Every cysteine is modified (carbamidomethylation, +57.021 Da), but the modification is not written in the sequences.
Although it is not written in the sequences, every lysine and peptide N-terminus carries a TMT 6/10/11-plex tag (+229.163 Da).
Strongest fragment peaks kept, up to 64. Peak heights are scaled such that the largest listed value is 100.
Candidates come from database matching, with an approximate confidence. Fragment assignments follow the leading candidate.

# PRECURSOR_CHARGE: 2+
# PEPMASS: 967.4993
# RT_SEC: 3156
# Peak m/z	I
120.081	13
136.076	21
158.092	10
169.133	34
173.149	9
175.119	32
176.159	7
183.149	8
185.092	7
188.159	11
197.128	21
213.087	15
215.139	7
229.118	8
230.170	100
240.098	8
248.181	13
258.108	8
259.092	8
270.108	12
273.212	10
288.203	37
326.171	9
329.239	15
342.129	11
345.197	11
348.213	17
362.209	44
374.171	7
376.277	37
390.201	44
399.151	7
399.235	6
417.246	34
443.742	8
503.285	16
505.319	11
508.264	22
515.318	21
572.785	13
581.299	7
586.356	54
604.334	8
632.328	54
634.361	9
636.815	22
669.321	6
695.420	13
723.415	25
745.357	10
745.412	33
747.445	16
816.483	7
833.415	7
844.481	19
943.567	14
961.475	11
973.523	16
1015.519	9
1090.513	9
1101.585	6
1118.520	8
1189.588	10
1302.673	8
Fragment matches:
y1 175.119
y2 288.203
y3 417.246
y7 833.415
y8 961.475
y9 1090.513
y10 1189.588
y11 1302.673
b1 390.201
b2 503.285
b3 632.328
b4 745.412
b5 844.481
b6 973.523
b7 1101.585
y1-NH3 158.092
y3-H2O 399.235
y6-NH3 669.321
a1 362.209
a3 604.334
a5 816.483
internal GPD 270.108
internal PDE 342.129
internal GPDE 399.151
Imm-F 120.081
tag ion 230.170
Suggested sequence: CLELVEQFGPDELR
Match probability: 0.99
Other possibilities: nothing close
PTMs: only the fixed ones | Monoisotopic mass: 1932.9818 Da | Precursor mass error: +1.2 ppm | Matched intensity: 50% | Protein: FAST kinase domain-containing protein 4 (Tbrg4, Q5M9G9) | Location: 244-257 | Measured neutral mass: 1932.984 Da | Residues whose order the peaks leave open: F8-D11

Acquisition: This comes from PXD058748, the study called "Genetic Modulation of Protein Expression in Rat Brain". The analysed material came from Rattus norvegicus. The sample: material: whole brain. Proteolysis was carried out with trypsin. Recorded with HCD fragmentation (instrument: Orbitrap Fusion).